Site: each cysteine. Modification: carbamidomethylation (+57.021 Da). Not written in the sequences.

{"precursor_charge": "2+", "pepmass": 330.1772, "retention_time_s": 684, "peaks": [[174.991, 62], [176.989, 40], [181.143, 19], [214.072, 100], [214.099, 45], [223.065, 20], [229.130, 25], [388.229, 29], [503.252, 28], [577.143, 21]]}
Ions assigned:
ion	m/z
y4	388.229
y5	503.252
y2-NH3	229.130
Leading candidate: GVDAAAR
Match probability: 90%
Modifications: none | Calculated mass: 658.3398 Da | Bonds covered: 2 of 6 | Residues the ladder does not order: G1-V2, A4-R7

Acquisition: Organism(s): Mycobacterium tuberculosis. Sample conditions: material: cells; medium: Middlebrook 7H9 with OADC; extract: whole-cell lysate, in-gel trypsin digest. The enzyme used for digestion was trypsin. For these measurements the instrument was Q Exactive.